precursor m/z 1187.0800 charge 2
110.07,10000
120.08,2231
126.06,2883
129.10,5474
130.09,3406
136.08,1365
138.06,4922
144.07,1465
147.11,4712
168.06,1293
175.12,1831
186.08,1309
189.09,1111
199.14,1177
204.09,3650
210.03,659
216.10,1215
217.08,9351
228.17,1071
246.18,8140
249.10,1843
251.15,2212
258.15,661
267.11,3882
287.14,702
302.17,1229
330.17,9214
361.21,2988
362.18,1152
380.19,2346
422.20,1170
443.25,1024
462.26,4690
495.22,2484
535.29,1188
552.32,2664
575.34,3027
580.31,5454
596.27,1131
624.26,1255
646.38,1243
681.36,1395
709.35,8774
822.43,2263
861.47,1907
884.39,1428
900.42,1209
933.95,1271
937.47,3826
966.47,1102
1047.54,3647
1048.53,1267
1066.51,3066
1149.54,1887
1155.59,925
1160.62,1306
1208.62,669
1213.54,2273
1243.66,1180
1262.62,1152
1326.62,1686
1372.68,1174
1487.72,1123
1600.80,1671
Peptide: SEIIHELDEM(ox)IGETNALTDVK
Probability correct: 99%
Could also be: none
Calculated mass: 2372.1417 Da; Precursor error: +1.6 ppm; Explained intensity: 74%; Source protein: Tektin-3 (TEKT3, Q9BXF9); Residues: 158-178; Residues whose order the peaks leave open: S1-E2, L7-D8, G12-E13, T14-N15
What each peak is:
147.11: y1
246.18: y2
361.21: y3
462.26: y4
575.34: y5
646.38: y6
861.47: y8
1047.54: y10
1160.62: y11
217.08: b2
330.17: b3
443.25: b4
580.31: b5
709.35: b6
937.47: b8
1066.51: b9
1213.54: b10
1326.62: b11
129.10: y1-18
130.09: y1-17
228.17: y2-18
1243.66: y12-64
1487.72: y14-64
1149.54: b10-64
189.09: a2
302.17: a3
552.32: a5
681.36: a6
216.10: TN internal
249.10: HE-18 internal
251.15: IH internal
267.11: HE internal
287.14: TNA internal
362.18: IHE-18 internal
380.19: IHE internal
495.22: HELD internal
110.07: immonium H

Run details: Organism of origin: Homo sapiens. Proteolysis was carried out with trypsin. The fragmentation method was HCD.